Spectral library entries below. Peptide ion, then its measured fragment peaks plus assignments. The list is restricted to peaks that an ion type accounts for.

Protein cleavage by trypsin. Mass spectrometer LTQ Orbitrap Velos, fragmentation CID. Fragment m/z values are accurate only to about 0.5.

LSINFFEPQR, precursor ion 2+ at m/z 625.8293
mz 296.1 intens 94 [b3-H2O]
mz 400.2 intens 830 [y3]
mz 401.2 intens 98 [y3 isotope]
mz 411.3 intens 39 [b4-NH3]
mz 428.2 intens 79 [b4]
mz 511.3 intens 46 [y4-H2O]
mz 525.9 intens 401 [y8++]
mz 529.3 intens 509 [y4]
mz 530.3 intens 143 [y4 isotope]
mz 557.2 intens 208 [b5-H2O]
mz 569.4 intens 97 [y9++]
mz 575.3 intens 207 [b5]
mz 576.4 intens 56 [b5 isotope]
mz 617.1 intens 390 [parent-H2O++]
mz 676.4 intens 999 [y5]
mz 677.4 intens 225 [y5 isotope]
mz 704.3 intens 104 [b6-H2O]
mz 705.4 intens 111 [b6-NH3]
mz 722.4 intens 86 [b6]
mz 723.5 intens 44 [b6 isotope]
mz 823.4 intens 461 [y6]
mz 824.4 intens 142 [y6 isotope]
mz 833.5 intens 162 [b7-H2O]
mz 851.4 intens 177 [b7]
mz 852.5 intens 46 [b7 isotope]
mz 937.5 intens 548 [y7]
mz 938.5 intens 190 [y7 isotope]
mz 1050.5 intens 107 [y8]
mz 1051.6 intens 56 [y8 isotope]
mz 1076.6 intens 65 [b9]
mz 1137.6 intens 46 [y9]
How sure: very high

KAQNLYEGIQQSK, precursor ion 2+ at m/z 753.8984
mz 425.3 intens 215 [b4-NH3]
mz 473.2 intens 226 [y4-NH3]
mz 490.2 intens 237 [y4]
mz 538.3 intens 166 [b5-NH3]
mz 555.4 intens 182 [b5]
mz 654.6 intens 170 [y11++]
mz 660.3 intens 698 [y6]
mz 701.4 intens 149 [b6-NH3]
mz 718.4 intens 226 [b6]
mz 745.2 intens 999 [parent-H2O++]
mz 789.5 intens 468 [y7]
mz 847.5 intens 239 [b7]
mz 904.5 intens 135 [b8]
mz 952.5 intens 835 [y8]
mz 953.5 intens 401 [y8 isotope]
mz 1017.6 intens 393 [b9]
mz 1018.6 intens 279 [b9 isotope]
mz 1065.8 intens 248 [y9]
mz 1145.7 intens 200 [b10]
mz 1179.7 intens 198 [y10]
mz 1180.7 intens 147 [y10 isotope]
mz 1273.8 intens 182 [b11]
mz 1378.8 intens 192 [y12]
How sure: very high

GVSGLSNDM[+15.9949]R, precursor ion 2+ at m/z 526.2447
mz 283.2 intens 25 [b4-H2O]
mz 322.2 intens 102 [y2]
mz 386.3 intens 117 [a5]
mz 396.3 intens 53 [b5-H2O]
mz 404.7 intens 30 [y7++]
mz 414.3 intens 289 [b5]
mz 415.3 intens 32 [b5 isotope]
mz 437.1 intens 58 [y3]
mz 439.4 intens 90 [y8-H2O++]
mz 448.3 intens 999 [y8++]
mz 483.4 intens 47 [b6-H2O]
mz 501.3 intens 76 [b6]
mz 502.3 intens 20 [b6 isotope]
mz 517.4 intens 909 [parent-H2O++]
mz 551.3 intens 149 [y4]
mz 552.2 intens 37 [y4 isotope]
mz 638.3 intens 713 [y5]
mz 639.3 intens 169 [y5 isotope]
mz 730.4 intens 83 [b8]
mz 751.4 intens 83 [y6]
mz 752.5 intens 19 [y6 isotope]
mz 808.4 intens 157 [y7]
mz 809.4 intens 46 [y7 isotope]
mz 895.4 intens 170 [y8]
mz 896.5 intens 48 [y8 isotope]
How sure: very high

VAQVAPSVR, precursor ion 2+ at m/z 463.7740
mz 171.1 intens 70 [b2]
mz 175.1 intens 35 [y1]
mz 229.7 intens 39 [y4++]
mz 282.2 intens 27 [b3-NH3]
mz 299.2 intens 347 [b3]
mz 361.3 intens 23 [y3]
mz 370.0 intens 627 [y7-H2O++]
mz 378.8 intens 999 [y7++]
mz 381.3 intens 61 [b4-NH3]
mz 398.2 intens 440 [b4]
mz 399.3 intens 34 [b4 isotope]
mz 414.3 intens 136 [y8++]
mz 440.3 intens 47 [y4-H2O]
mz 441.3 intens 83 [y4-NH3]
mz 442.3 intens 22 [y4-NH3 isotope]
mz 451.4 intens 29 [b5-H2O]
mz 452.3 intens 78 [b5-NH3]
mz 454.6 intens 93 [parent-H2O++]
mz 458.3 intens 561 [y4]
mz 459.4 intens 28 [y4 isotope]
mz 469.4 intens 20 [b5]
mz 529.4 intens 859 [y5]
mz 530.4 intens 109 [y5 isotope]
mz 628.4 intens 662 [y6]
mz 629.4 intens 117 [y6 isotope]
mz 752.4 intens 13 [b8]
mz 756.5 intens 101 [y7]
How sure: very high

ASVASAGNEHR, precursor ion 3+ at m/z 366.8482
mz 131.0 intens 21 [a2]
mz 159.0 intens 69 [b2]
mz 240.1 intens 87 [b3-H2O]
mz 258.2 intens 18 [b3]
mz 306.9 intens 23 [y5++]
mz 314.3 intens 157 [y9+++]
mz 329.2 intens 31 [b4]
mz 342.2 intens 45 [y6++]
mz 360.9 intens 84 [parent-H2O+++]
mz 385.8 intens 147 [y7++]
mz 421.4 intens 623 [y8++]
mz 470.9 intens 999 [y9++]
mz 514.4 intens 158 [y10++]
How sure: very high